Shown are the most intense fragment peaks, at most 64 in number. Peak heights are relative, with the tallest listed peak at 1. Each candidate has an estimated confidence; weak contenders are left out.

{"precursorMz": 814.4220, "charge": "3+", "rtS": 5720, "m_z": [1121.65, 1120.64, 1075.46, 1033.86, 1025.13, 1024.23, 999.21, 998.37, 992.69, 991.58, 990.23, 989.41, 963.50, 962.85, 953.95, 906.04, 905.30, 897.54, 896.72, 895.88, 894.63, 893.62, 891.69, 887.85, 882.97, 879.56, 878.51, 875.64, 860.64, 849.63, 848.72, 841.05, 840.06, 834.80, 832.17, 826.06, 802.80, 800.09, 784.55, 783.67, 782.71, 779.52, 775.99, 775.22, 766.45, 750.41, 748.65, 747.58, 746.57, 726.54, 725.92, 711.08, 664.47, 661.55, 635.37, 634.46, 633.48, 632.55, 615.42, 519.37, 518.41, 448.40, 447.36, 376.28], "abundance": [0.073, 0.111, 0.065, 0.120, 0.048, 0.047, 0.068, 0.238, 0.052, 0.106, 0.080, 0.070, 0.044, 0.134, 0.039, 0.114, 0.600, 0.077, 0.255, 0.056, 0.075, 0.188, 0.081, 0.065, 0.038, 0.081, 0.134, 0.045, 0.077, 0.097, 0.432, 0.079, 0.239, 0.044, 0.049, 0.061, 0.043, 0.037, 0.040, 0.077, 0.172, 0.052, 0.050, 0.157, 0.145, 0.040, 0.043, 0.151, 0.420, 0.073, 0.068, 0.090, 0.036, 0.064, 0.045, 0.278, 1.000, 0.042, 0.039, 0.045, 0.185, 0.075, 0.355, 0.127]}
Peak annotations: y9++ 633.48 | y2 447.36 | b18++ 998.37 | y1 376.28 | b19++ 1033.86 | y2 M+1 448.40 | y11++ 726.54 | b6 664.47
Top hit: LGEHNINVLEGNEQFVNSAK(tmt) (confidence 0.70); else something unlisted (confidence 0.30)
Neutral mass: 2440.244 Da

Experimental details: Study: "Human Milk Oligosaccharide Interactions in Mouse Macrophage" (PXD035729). Sampled organism(s): Mus musculus. Recorded for this sample: strain: RAW 264.7; material: macrophage cells; extract: streptavidin enrichment of probe-crosslinked proteins. Digestion protease: trypsin. Dissociation method: CID. Expect fragment mass errors of up to 0.5 m/z.